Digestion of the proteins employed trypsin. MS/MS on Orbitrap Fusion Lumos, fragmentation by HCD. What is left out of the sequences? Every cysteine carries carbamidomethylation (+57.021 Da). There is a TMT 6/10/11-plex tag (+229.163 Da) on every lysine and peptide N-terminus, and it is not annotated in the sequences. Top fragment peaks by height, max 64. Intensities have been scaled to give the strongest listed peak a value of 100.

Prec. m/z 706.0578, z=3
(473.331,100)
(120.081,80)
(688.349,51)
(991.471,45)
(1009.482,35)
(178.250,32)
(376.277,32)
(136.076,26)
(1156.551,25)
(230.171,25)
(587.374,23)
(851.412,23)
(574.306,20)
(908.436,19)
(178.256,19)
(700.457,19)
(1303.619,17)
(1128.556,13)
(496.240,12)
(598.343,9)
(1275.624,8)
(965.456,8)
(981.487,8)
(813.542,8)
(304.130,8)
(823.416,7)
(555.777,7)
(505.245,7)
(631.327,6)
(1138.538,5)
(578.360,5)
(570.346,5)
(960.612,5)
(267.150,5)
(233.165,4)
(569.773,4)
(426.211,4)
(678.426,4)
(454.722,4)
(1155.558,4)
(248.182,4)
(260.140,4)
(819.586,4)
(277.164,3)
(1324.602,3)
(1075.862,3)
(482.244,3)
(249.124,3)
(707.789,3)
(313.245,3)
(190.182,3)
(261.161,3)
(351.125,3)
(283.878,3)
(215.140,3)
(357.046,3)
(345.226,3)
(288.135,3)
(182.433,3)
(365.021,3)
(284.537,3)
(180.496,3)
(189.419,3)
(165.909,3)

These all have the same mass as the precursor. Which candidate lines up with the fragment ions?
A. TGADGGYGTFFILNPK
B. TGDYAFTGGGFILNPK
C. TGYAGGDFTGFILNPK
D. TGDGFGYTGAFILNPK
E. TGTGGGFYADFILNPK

Candidate A, TGADGGYGTFFILNPK. Compare the matched b and y ions: 14 for A, 8 for B, 9 for C, 8 for D and 8 for E.

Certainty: 0.99
Interpreted peaks: 376.277 = y1+ +K | 473.331 = y2+ +P | 587.374 = y3+ +N | 700.457 = y4+ +L | 813.542 = y5+ +I | 960.612 = y6+ +F | 574.306 = b4+ | 631.327 = b5+ +G | 688.349 = b6+ +G | 851.412 = b7+ +Y | 908.436 = b8+ +G | 1009.482 = b9+ +T | 1156.551 = b10+ +F | 1303.619 = b11+ +F | 570.346 = y3-NH3+ | 991.471 = b9-H2O+ | 1138.538 = b10-H2O+ | 823.416 = a7+ | 981.487 = a9+ | 1128.556 = a10+ | 1275.624 = a11+ | 233.165 = int FI-CO | 249.124 = int TF | 261.161 = int FI | 120.081 = imm F | 136.076 = imm Y | 230.171 = tag ion